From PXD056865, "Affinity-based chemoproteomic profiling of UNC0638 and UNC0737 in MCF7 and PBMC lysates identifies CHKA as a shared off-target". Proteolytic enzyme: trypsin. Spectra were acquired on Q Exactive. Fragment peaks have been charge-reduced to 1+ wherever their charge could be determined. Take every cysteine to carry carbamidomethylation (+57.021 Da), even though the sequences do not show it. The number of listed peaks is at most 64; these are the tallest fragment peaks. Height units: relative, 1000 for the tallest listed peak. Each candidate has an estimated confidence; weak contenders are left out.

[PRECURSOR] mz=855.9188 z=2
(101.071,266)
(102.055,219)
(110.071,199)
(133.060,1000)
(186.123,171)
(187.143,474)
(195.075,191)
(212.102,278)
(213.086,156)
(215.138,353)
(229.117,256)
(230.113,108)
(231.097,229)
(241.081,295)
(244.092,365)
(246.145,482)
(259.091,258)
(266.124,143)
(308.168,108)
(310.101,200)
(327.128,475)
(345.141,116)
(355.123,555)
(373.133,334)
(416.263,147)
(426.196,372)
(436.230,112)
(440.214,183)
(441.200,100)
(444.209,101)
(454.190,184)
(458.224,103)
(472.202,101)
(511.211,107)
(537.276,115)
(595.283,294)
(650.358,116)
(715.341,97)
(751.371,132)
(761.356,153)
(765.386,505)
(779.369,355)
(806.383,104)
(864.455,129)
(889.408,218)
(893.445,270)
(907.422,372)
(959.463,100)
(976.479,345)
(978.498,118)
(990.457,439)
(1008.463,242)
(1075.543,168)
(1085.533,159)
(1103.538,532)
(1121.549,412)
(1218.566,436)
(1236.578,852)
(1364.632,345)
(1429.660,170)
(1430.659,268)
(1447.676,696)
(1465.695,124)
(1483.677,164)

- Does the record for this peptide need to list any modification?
  No reportable modification.

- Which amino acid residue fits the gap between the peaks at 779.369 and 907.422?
  Gap of 128.053 observed, consistent with residue mass 128.059 for glutamine (Q).

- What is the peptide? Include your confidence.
    EENVGLHQTLDQTLN (secure, 99%)

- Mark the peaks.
  101.071 imm(Q) | 102.055 a1 | 110.071 imm(H) | 133.060 y1 | 187.143 int TL-CO | 212.102 int QT-H2O | 215.138 int TL | 229.117 y2-NH3 | 230.113 int QT | 231.097 a2 | 241.081 b2-H2O | 244.092 int EN | 246.145 y2 | 259.091 b2 | 266.124 int HQ | 308.168 int GLH | 345.141 a3 | 355.123 b3-H2O | 373.133 b3 | 436.230 int GLHQ | 444.209 a4 | 454.190 b4-H2O | 458.224 y4-NH3 | 472.202 b4 | 511.211 b5-H2O | 751.371 a7 | 761.356 b7-H2O | 779.369 b7 | 889.408 b8-H2O | 907.422 b8 | 990.457 b9-H2O | 1008.463 b9 | 1103.538 b10-H2O | 1121.549 b10 | 1218.566 b11-H2O | 1236.578 b11 | 1364.632 b12 | 1447.676 b13-H2O | 1465.695 b13

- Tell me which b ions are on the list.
  b2, b3, b4, b7, b8, b9, b10, b11, b12 and b13.

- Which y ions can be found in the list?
  y1 and y2.

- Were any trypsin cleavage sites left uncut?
  It has none.